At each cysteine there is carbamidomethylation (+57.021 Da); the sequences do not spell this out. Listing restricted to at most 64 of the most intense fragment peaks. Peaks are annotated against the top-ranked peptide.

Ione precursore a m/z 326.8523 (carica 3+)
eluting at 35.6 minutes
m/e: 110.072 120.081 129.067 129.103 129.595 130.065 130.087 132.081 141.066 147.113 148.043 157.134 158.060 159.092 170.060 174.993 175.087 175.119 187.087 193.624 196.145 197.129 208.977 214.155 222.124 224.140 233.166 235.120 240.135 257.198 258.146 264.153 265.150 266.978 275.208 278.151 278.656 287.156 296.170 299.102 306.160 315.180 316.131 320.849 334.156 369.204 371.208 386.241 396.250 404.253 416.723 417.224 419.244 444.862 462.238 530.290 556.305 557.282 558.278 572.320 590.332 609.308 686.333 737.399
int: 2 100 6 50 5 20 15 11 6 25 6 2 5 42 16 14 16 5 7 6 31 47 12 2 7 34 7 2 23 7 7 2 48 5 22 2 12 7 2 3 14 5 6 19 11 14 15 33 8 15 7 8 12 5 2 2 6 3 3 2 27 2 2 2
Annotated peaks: 120.081 = imm F | 129.103 = y1-H2O | 129.595 = y2-NH3++ | 130.087 = y1-NH3 | 147.113 = y1 | 159.092 = imm W | 193.624 = y3-H2O++ | 214.155 = a2 | 224.140 = b2-H2O | 240.135 = internal EK-H2O | 257.198 = y2-H2O | 258.146 = internal EK | 275.208 = y2 | 287.156 = y4-NH3++ | 306.160 = internal FW-CO | 316.131 = internal WE | 320.849 = prec-H2O+++ | 334.156 = internal FW | 369.204 = y5++ | 371.208 = b3-H2O | 386.241 = y3-H2O | 404.253 = y3 | 416.723 = b6++ | 417.224 = b6++ iso1 | 557.282 = b4-H2O | 558.278 = b4-NH3 | 572.320 = y4-H2O | 590.332 = y4 | 686.333 = b5-H2O | 737.399 = y5
Best hit: QLFWEKK
Confidence: 0.99
Other possibilities: none in contention
Chemical formula: C48H71N11O11
Mass error: +1.7 ppm
Intensity explained: 61%
Protein match: Methyl-CpG-binding domain protein 3 (MBD3, O95983)
Residues: 136-142
Organism: Homo sapiens
Residues the ladder does not order: Q1-L2

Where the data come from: Biological source: Homo sapiens. The digestion used trypsin. Note that fragmentation was by HCD.